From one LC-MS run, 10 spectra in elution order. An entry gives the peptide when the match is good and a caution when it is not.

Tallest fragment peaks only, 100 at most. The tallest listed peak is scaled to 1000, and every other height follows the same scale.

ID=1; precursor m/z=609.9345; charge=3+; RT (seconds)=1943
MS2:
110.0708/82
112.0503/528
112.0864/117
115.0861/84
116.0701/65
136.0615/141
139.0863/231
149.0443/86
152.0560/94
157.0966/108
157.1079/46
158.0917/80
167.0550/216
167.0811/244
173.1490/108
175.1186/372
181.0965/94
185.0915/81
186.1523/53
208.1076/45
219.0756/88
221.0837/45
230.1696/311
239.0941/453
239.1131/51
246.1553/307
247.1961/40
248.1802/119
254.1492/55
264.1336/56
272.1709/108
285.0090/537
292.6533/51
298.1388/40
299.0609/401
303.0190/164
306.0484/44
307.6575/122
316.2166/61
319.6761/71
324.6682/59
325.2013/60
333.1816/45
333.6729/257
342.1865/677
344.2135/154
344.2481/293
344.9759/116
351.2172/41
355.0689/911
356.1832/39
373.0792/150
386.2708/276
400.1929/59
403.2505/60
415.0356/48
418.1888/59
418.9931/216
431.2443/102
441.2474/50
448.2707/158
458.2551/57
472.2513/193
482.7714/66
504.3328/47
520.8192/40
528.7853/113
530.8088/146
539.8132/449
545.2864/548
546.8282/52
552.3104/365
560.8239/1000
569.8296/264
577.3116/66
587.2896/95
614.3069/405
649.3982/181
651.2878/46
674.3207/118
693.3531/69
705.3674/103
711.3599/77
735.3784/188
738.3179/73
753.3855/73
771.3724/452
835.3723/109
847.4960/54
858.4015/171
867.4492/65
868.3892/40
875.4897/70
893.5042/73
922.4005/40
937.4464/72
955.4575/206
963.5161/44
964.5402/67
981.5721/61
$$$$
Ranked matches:
* (+229.16)-NSNS(+79.97)PPSPSSM(+15.99)NQR: 0.90
Annotated peaks: 112.0864 (immonium R-NH3), 157.1079 (y1-H2O+), 158.0917 (y1-NH3+), 175.1186 (y1+), 230.1696 (cleaved tag), 316.2166 (a1+), 344.2135 (b1+), 400.1929 (y3-NH3+), 403.2505 (a2+), 418.1888 (y7++), 431.2443 (b2+), 545.2864 (b3+), 587.2896 (y5-CH4SO+), 614.3069 (b4-H3PO4+), 651.2878 (y5+), 674.3207 (y6-CH4SO+), 711.3599 (b5-H3PO4+), 738.3179 (y6+), 771.3724 (y7-CH4SO+), 835.3723 (y7+), 858.4015 (y8-CH4SO+), 922.4005 (y8+), 955.4575 (y9-CH4SO+)

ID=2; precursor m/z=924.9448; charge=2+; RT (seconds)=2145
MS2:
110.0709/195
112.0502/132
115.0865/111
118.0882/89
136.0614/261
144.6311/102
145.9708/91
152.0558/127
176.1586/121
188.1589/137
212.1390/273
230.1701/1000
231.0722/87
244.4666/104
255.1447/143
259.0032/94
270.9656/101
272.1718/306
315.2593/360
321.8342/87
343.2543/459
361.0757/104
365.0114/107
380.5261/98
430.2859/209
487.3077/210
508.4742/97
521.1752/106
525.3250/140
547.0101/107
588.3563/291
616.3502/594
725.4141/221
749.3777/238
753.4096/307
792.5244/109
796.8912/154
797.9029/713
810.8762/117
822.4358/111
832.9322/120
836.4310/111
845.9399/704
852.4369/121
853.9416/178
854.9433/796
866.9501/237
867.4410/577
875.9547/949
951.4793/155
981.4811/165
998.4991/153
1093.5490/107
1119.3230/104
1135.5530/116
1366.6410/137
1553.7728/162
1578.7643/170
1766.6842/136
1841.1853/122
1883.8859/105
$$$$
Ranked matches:
* (+229.16)-LSGEHSESST(+79.97)PRPR: 0.65
* (+229.16)-LSGEHSESS(+79.97)TPRPR: 0.15
* (+229.16)-LSGEHSES(+79.97)STPRPR: 0.10
These differ only in where the modification sits.
Annotated peaks (top candidate): 110.0709 (immonium H), 230.1701 (cleaved tag), 255.1447 (y2-NH3+), 272.1718 (y2+), 315.2593 (a1+), 343.2543 (b1+), 430.2859 (b2+), 487.3077 (b3+), 525.3250 (y4+), 588.3563 (a4+), 616.3502 (b4+), 725.4141 (a5+), 753.4096 (b5+), 822.4358 (b6-H2O+), 875.9547 (p-H3PO4++), 951.4793 (b7-H2O+), 998.4991 (y9-H3PO4+), 1135.5530 (y10-H3PO4+)

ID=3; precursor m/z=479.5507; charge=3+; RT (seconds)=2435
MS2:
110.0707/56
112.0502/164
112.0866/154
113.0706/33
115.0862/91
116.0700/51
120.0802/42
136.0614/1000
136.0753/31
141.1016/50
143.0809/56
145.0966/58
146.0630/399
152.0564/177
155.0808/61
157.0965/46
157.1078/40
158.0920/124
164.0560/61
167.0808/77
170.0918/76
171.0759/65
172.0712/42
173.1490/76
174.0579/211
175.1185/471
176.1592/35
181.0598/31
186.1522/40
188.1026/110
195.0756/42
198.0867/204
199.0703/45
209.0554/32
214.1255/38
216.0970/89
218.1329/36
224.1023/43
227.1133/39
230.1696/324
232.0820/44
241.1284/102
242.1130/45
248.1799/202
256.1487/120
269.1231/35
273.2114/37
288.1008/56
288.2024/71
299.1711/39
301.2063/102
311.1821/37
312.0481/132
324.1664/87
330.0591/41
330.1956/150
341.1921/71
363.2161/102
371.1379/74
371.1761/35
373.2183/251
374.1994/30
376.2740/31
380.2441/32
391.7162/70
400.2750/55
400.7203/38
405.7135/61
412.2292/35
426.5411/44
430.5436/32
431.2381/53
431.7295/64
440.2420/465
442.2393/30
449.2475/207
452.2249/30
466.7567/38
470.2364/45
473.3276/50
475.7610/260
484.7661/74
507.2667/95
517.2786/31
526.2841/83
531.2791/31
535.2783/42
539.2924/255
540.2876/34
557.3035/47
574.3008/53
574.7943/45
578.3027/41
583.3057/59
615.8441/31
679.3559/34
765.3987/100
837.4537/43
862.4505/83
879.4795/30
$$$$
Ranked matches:
* (+42.01)-MNTAPS(+79.97)RPSPTR: 0.50
* (+42.01)-MNTAPSRPS(+79.97)PTR: 0.45
* (+42.01)-MNT(+79.97)APSRPSPTR: 0.05
These differ only in where the modification sits.
Annotated peaks (top candidate): 112.0866 (immonium R-NH3), 146.0630 (a1+), 157.1078 (y1-H2O+), 158.0920 (y1-NH3+), 174.0579 (b1+), 175.1185 (y1+), 288.1008 (b2+), 341.1921 (internal RPS), 371.1379 (b3-H2O+), 373.2183 (y3+), 391.7162 (y7-H3PO4++), 440.2420 (y8-H3PO4++), 442.2393 (y4-H2O+), 475.7610 (y9-H3PO4++), 526.2841 (y10-H3PO4++), 539.2924 (y5-H2O+), 557.3035 (y5+), 583.3057 (y11-H3PO4++), 879.4795 (y8-H3PO4+)

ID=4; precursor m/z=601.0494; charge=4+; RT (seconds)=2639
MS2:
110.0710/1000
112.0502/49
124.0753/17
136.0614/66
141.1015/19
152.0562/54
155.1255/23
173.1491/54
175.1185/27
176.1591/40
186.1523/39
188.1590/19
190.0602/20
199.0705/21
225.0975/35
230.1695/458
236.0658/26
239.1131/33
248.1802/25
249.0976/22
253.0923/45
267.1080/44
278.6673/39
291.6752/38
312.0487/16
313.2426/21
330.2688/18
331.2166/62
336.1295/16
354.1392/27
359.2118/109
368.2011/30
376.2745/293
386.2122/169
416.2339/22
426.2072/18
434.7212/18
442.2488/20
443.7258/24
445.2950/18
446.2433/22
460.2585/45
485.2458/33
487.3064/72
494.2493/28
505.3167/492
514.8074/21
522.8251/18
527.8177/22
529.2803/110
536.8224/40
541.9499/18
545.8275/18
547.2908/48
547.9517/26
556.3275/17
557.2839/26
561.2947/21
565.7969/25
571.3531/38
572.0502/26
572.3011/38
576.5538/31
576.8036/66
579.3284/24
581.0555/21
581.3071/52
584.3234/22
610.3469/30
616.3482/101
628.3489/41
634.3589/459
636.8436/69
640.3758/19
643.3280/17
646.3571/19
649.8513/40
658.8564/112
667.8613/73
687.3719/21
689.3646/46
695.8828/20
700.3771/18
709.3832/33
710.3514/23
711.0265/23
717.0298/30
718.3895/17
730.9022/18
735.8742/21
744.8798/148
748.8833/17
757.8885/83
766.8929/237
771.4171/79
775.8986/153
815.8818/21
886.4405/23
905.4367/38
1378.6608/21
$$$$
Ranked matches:
* (+229.16)-ETSVS(+79.97)K(+229.16)EDTDHEEK(+229.16): 0.55
* (+229.16)-ETSVSK(+229.16)EDT(+79.97)DHEEK(+229.16): 0.40
These differ only in where the modification sits.
Annotated peaks (top candidate): 110.0710 (immonium H), 225.0975 (internal DH-CO), 230.1695 (cleaved tag), 239.1131 (internal HE-CO), 249.0976 (internal HE-H2O), 253.0923 (internal DH), 267.1080 (internal HE), 331.2166 (a1+), 336.1295 (internal TDH-H2O), 354.1392 (internal TDH), 359.2118 (b1+), 376.2745 (y1+), 386.2122 (y4++), 434.7212 (y5-H2O++), 442.2488 (b2-H2O+), 443.7258 (y5++), 460.2585 (b2+), 485.2458 (y6-H2O++), 487.3064 (y2-H2O+), 494.2493 (y6++), 505.3167 (y2+), 529.2803 (b3-H2O+), 536.8224 (b6-H3PO4++), 547.2908 (b3+), 576.5538 (p-H3PO4++++), 576.8036 (b6-H2O++), 616.3482 (y3-H2O+), 628.3489 (b4-H2O+), 634.3589 (y3+), 646.3571 (b4+), 658.8564 (b8-H3PO4++), 709.3832 (b9-H3PO4++), 766.8929 (b10-H3PO4++), 771.4171 (y4+), 815.8818 (b10++), 886.4405 (y5+)

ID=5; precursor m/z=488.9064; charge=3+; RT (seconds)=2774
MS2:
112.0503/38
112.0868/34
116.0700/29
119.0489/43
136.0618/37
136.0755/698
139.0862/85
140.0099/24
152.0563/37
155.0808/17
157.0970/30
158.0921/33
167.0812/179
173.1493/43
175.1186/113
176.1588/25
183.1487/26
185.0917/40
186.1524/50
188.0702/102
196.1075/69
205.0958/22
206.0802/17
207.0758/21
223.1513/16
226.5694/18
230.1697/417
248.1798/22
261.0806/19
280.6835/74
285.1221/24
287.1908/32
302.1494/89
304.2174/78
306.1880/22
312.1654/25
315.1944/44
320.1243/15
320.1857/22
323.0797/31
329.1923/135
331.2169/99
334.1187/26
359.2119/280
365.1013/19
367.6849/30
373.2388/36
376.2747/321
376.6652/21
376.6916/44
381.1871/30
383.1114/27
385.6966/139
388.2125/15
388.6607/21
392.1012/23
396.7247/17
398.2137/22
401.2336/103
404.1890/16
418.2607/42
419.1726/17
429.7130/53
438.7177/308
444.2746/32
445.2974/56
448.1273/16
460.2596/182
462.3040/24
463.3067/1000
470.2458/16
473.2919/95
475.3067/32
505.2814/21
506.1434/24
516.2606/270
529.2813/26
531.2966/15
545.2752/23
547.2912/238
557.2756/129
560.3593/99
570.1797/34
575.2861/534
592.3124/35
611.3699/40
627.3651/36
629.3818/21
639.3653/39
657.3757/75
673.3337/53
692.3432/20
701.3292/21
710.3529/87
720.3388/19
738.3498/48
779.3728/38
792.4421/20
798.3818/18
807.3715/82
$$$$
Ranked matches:
* (+229.16)-EESYS(+79.97)PSK(+229.16): 0.99
Annotated peaks: 136.0755 (immonium Y), 157.0970 (internal PS-CO), 167.0812 (internal PS-H2O), 185.0917 (internal PS), 223.1513 (y2-H2O++), 230.1697 (cleaved tag), 280.6835 (y3++), 315.1944 (y4-H3PO4++), 331.2169 (a1+), 359.2119 (b1+), 376.2747 (y1+), 396.7247 (y5-H3PO4++), 445.2974 (y2-H2O+), 460.2596 (a2+), 463.3067 (y2+), 470.2458 (b2-H2O+), 547.2912 (a3+), 557.2756 (b3-H2O+), 560.3593 (y3+), 575.2861 (b3+), 629.3818 (y4-H3PO4+), 710.3529 (a4+), 720.3388 (b4-H2O+), 738.3498 (b4+), 792.4421 (y5-H3PO4+), 807.3715 (b5-H3PO4+)

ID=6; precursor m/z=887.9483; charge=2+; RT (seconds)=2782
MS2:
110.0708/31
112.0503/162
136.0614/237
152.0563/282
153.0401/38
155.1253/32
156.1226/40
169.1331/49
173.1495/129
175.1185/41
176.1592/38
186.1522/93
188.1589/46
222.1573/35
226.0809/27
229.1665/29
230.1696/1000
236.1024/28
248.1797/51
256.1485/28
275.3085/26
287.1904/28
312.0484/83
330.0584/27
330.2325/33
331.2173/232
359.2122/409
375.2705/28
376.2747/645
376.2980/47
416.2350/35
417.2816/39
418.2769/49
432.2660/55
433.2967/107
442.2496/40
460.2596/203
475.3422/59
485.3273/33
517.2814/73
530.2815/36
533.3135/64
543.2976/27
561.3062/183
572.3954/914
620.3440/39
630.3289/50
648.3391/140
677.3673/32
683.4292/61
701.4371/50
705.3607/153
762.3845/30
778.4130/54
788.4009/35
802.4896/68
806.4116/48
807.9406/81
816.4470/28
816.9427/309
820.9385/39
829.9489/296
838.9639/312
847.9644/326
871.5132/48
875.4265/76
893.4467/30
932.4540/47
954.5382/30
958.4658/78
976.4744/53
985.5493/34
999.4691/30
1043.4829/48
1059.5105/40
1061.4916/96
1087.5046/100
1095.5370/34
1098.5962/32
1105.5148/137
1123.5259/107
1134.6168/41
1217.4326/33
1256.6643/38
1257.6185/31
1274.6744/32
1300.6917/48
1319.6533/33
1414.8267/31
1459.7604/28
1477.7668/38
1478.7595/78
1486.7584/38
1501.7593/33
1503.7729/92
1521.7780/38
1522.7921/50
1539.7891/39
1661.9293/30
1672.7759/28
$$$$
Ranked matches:
* (+229.16)-ETTSGTS(+79.97)TEPVK(+229.16): 0.85
* (+229.16)-ETTSGTST(+79.97)EPVK(+229.16): 0.15
These differ only in where the modification sits.
Annotated peaks (top candidate): 230.1696 (cleaved tag), 331.2173 (a1+), 359.2122 (b1+), 376.2747 (y1+), 432.2660 (a2+), 442.2496 (b2-H2O+), 460.2596 (b2+), 475.3422 (y2+), 533.3135 (a3+), 543.2976 (b3-H2O+), 561.3062 (b3+), 572.3954 (y3+), 620.3440 (a4+), 630.3289 (b4-H2O+), 648.3391 (b4+), 677.3673 (a5+), 683.4292 (y4-H2O+), 701.4371 (y4+), 705.3607 (b5+), 778.4130 (a6+), 788.4009 (b6-H2O+), 802.4896 (y5+), 806.4116 (b6+), 838.9639 (p-H3PO4++), 871.5132 (y6-H3PO4+), 875.4265 (b7-H3PO4+), 976.4744 (b8-H3PO4+), 1105.5148 (b9-H3PO4+)

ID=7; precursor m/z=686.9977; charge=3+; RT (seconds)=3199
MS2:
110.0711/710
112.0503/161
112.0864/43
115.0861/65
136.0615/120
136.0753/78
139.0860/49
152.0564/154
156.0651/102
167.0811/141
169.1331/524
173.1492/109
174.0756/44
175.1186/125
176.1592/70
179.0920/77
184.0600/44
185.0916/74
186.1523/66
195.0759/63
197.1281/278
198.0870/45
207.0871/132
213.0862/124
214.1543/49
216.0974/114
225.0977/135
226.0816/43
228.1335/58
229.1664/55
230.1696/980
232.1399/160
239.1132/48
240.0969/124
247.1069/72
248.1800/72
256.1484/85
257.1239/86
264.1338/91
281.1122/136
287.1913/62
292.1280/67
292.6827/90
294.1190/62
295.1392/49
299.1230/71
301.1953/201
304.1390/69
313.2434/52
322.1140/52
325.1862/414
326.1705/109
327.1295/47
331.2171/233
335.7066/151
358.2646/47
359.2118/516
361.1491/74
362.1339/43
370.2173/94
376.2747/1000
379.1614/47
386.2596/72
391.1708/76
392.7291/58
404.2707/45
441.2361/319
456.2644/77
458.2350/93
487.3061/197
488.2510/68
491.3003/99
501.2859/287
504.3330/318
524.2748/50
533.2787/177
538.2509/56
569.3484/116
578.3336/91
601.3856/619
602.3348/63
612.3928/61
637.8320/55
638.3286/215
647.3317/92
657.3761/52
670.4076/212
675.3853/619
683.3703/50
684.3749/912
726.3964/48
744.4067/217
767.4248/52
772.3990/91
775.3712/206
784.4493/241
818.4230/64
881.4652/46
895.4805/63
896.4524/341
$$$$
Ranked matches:
* (+229.16)-EPLDPDPSHS(+79.97)PSDK(+229.16): 0.99
Annotated peaks: 110.0711 (immonium H), 230.1696 (cleaved tag), 326.1705 (internal PLD), 331.2171 (a1+), 358.2646 (y1-H2O+), 359.2118 (b1+), 376.2747 (y1+), 441.2361 (y6-H3PO4++), 456.2644 (b2+), 491.3003 (y2+), 533.2787 (y8-H3PO4++), 538.2509 (internal PLDPD), 569.3484 (b3+), 578.3336 (y3+), 657.3761 (y4-H2O+), 675.3853 (y4+), 684.3749 (b4+), 744.4067 (y5-H3PO4+), 881.4652 (y6-H3PO4+), 896.4524 (b6+)

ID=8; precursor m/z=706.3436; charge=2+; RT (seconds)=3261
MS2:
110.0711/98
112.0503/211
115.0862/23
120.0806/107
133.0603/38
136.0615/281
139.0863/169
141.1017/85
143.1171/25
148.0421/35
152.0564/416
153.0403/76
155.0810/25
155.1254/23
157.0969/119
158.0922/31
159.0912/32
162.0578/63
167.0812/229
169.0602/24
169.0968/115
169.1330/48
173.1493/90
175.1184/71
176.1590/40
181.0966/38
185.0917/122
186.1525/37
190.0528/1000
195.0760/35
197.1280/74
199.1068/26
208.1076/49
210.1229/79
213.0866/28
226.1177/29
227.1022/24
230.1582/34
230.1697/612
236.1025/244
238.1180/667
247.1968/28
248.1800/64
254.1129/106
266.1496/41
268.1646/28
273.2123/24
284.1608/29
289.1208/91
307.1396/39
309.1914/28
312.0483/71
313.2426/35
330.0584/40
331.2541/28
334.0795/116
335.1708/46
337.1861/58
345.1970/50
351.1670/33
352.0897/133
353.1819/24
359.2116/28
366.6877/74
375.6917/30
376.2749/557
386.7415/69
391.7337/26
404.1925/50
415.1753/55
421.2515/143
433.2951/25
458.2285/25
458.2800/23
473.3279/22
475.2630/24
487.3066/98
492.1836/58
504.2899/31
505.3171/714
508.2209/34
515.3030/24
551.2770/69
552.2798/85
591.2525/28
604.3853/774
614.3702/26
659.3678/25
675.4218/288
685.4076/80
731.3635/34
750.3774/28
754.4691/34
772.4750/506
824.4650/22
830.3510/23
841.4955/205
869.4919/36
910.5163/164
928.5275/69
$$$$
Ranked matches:
* (+42.01)-M(+15.99)VPSS(+79.97)PAVEK(+229.16): 0.95
Annotated peaks: 141.1017 (internal PA-CO), 157.0969 (internal PS-CO), 162.0578 (a1+), 167.0812 (internal PS-H2O), 169.0968 (internal PA), 169.1330 (internal VP-CO), 185.0917 (internal PS), 190.0528 (b1+), 197.1280 (internal VP), 230.1697 (cleaved tag), 266.1496 (internal VPS-H2O), 268.1646 (internal PAV), 284.1608 (internal VPS), 289.1208 (b2+), 334.0795 (internal PSS(+79.97)-H2O), 352.0897 (internal PSS(+79.97)), 376.2749 (y1+), 386.7415 (y5++), 421.2515 (y6-H3PO4++), 487.3066 (y2-H2O+), 505.3171 (y2+), 604.3853 (y3+), 675.4218 (y4+), 754.4691 (y5-H2O+), 772.4750 (y5+), 841.4955 (y6-H3PO4+), 928.5275 (y7-H3PO4+)

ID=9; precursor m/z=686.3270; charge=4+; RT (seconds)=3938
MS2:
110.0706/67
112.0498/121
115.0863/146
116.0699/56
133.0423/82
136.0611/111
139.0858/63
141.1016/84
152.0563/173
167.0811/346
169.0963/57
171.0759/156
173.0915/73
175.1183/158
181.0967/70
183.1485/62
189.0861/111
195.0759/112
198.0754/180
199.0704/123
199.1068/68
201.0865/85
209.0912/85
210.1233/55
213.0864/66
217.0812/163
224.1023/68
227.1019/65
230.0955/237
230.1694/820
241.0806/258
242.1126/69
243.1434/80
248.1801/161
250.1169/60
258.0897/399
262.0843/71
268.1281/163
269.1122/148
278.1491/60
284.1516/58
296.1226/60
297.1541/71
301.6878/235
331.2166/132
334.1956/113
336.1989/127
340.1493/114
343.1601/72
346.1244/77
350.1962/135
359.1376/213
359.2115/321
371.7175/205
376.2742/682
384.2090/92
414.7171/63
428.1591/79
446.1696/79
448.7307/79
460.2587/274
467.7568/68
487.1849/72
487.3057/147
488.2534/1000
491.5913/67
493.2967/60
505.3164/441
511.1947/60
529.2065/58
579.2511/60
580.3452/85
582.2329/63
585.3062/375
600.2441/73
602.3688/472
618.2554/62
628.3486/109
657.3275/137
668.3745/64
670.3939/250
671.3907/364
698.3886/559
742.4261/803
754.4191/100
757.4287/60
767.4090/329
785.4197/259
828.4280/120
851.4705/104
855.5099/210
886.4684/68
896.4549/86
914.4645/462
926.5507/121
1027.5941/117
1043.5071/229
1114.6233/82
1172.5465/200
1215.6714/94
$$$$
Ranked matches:
* (+229.16)-EEPLSEEEPC(+57.02)TSTAIAS(+79.97)PEK(+229.16): 0.99
Annotated peaks: 133.0423 (immonium C(cam)), 171.0759 (internal TS-H2O), 173.0915 (internal TA), 189.0861 (internal TS), 199.0704 (internal SE-H2O), 199.1068 (internal EP-CO), 209.0912 (internal EP-H2O), 217.0812 (internal SE), 227.1019 (internal EP), 230.0955 (internal PC(+57.02)-CO), 230.1694 (cleaved tag), 258.0897 (internal PC(+57.02)), 262.0843 (internal C(+57.02)T), 301.6878 (y3++), 331.2166 (a1+), 336.1989 (y4-H3PO4++), 346.1244 (internal SEE), 359.1376 (internal PC(+57.02)T), 359.2115 (b1+), 371.7175 (y5-H3PO4++), 376.2742 (y1+), 446.1696 (internal PC(+57.02)TS), 460.2587 (a2+), 487.3057 (y2-H2O+), 488.2534 (b2+), 505.3164 (y2+), 585.3062 (b3+), 602.3688 (y3+), 618.2554 (internal PC(+57.02)TSTA), 657.3275 (y10++), 670.3939 (a4+), 671.3907 (y4-H3PO4+), 698.3886 (b4+), 742.4261 (y5-H3PO4+), 757.4287 (a5+), 767.4090 (b5-H2O+), 785.4197 (b5+), 855.5099 (y6-H3PO4+), 886.4684 (a6+), 896.4549 (b6-H2O+), 914.4645 (b6+), 926.5507 (y7-H3PO4+), 1027.5941 (y8-H3PO4+), 1043.5071 (b7+), 1114.6233 (y9-H3PO4+), 1172.5465 (b8+), 1215.6714 (y10-H3PO4+)

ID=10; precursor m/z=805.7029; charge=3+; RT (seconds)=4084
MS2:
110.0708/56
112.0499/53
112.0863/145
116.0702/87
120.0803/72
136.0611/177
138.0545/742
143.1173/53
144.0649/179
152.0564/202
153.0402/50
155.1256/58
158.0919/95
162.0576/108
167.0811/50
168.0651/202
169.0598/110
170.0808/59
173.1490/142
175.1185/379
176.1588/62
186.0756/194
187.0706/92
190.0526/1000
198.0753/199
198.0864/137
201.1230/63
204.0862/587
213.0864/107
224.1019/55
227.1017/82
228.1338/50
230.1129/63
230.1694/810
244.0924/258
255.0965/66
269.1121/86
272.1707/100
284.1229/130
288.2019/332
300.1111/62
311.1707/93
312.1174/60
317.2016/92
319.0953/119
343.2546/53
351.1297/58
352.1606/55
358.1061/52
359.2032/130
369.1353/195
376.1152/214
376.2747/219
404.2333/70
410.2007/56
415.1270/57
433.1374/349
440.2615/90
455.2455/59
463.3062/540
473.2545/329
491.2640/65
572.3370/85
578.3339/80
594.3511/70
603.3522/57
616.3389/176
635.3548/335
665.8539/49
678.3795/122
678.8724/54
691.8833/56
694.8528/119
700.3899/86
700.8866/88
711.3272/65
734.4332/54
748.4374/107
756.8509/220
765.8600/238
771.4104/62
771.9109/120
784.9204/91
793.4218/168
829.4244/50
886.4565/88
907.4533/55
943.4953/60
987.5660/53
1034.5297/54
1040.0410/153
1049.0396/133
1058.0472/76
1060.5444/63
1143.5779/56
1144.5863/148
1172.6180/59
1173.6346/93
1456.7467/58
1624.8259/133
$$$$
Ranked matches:
* (+42.01)-M(+15.99)EGGLADGEPDRTS(+79.97)LLGDSK(+229.16): 0.60
* (+42.01)-M(+15.99)EGGLADGEPDRT(+79.97)SLLGDSK(+229.16): 0.40
These differ only in where the modification sits.
Annotated peaks (top candidate): 112.0863 (immonium R-NH3), 162.0576 (a1+), 190.0526 (b1+), 228.1338 (internal GGL), 230.1694 (cleaved tag), 244.0924 (internal EGG), 255.0965 (b2-CH4SO+), 284.1229 (internal GEP), 312.1174 (b3-CH4SO+), 319.0953 (b2+), 358.1061 (b3-H2O+), 376.1152 (b3+), 376.2747 (y1+), 415.1270 (b4-H2O+), 433.1374 (b4+), 463.3062 (y2+), 578.3339 (y3+), 594.3511 (y9-H3PO4++), 635.3548 (y4+), 700.3899 (y11-H3PO4++), 700.8866 (y11-H3PO4++ isotope), 748.4374 (y5+), 793.4218 (y13-H3PO4++), 886.4565 (y15-H3PO4++)

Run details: The material is from Homo sapiens. Proteolysis: trypsin. Source instrument: Q Exactive.